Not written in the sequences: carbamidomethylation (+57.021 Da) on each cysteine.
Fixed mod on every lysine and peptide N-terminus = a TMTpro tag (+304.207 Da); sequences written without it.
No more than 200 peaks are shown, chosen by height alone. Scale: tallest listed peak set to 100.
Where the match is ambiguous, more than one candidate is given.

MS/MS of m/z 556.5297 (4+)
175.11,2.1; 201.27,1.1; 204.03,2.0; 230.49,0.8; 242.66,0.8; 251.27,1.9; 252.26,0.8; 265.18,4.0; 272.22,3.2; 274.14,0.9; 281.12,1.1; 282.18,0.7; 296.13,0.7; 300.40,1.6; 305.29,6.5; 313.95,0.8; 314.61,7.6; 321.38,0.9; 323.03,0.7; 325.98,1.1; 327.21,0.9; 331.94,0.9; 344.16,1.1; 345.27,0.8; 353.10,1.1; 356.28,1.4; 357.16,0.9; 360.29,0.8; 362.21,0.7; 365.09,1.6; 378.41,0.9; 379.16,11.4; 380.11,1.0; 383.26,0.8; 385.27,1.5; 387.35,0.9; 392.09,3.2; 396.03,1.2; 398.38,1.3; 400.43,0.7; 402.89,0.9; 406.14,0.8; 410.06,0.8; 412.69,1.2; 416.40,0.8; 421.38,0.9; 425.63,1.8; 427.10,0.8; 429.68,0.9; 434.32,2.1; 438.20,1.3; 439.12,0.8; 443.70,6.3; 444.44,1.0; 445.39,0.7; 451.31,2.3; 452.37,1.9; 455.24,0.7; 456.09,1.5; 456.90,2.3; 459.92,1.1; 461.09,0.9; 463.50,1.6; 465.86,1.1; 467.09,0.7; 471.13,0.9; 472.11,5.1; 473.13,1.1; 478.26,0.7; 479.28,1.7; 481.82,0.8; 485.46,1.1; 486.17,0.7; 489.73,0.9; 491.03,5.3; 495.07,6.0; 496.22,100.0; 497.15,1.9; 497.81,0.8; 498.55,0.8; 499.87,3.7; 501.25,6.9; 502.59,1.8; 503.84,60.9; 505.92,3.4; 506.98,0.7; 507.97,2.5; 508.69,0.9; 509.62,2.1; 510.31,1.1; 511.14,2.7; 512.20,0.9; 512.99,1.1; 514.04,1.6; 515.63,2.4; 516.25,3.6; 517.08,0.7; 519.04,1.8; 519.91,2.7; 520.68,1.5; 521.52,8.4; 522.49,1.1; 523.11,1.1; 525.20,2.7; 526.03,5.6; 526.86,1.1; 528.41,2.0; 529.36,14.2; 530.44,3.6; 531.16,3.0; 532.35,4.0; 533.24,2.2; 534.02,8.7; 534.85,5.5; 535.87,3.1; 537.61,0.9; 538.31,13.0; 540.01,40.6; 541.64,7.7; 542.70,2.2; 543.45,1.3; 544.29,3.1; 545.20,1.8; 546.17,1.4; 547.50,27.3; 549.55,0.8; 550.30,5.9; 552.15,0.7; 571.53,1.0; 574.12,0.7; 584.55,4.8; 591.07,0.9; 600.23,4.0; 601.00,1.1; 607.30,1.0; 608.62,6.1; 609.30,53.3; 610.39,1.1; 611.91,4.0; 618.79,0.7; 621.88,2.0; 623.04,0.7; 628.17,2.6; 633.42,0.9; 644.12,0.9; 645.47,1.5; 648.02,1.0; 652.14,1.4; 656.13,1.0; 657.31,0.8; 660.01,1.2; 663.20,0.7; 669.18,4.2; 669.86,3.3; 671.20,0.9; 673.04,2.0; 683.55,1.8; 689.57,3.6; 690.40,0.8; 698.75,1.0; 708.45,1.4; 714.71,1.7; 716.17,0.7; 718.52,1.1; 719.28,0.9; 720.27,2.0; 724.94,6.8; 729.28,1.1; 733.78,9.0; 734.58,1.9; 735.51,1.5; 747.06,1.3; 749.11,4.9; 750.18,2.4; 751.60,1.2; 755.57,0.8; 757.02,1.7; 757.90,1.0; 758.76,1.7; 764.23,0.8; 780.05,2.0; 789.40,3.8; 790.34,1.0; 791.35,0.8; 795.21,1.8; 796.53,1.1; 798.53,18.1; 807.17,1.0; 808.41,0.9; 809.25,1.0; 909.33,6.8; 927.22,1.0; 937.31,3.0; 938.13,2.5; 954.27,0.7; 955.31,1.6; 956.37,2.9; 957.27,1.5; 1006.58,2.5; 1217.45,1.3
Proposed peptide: SHVEEDTDPNSVHSIPR
Assignment confidence: firm, 99%
Competing matches: none found
Monoisotopic mass: 2222.0888 Da; Species: Homo sapiens; Observed mass: 2222.090 Da; Residues the ladder does not order: E5-D6, T7-D8, N10-V12, S14-I15
Fragment annotation:
| m/z | ion |
|---|---|
| 175.11 | y1 |
| 272.22 | y2 |
| 379.16 | b4^2 |
| 392.09 | b1 |
| 472.11 | y4 |
| 473.13 | y4 isotope |
| 503.84 | y9^2 |
| 529.36 | b2 |
| 530.44 | b2 isotope |
| 609.30 | y5 |
| 610.39 | y5 isotope |
| 611.91 | y11^2 |
| 733.78 | y13^2 |
| 798.53 | y14^2 |
| 909.33 | y8 |
| 1006.58 | y9 |

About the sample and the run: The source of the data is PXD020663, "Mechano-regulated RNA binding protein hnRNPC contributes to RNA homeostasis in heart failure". The sample originates from Homo sapiens. Proteins were cut into peptides with trypsin. Fragmentation: CID; instrument: Orbitrap Fusion Lumos. Fragment tolerance: 0.5 m/z.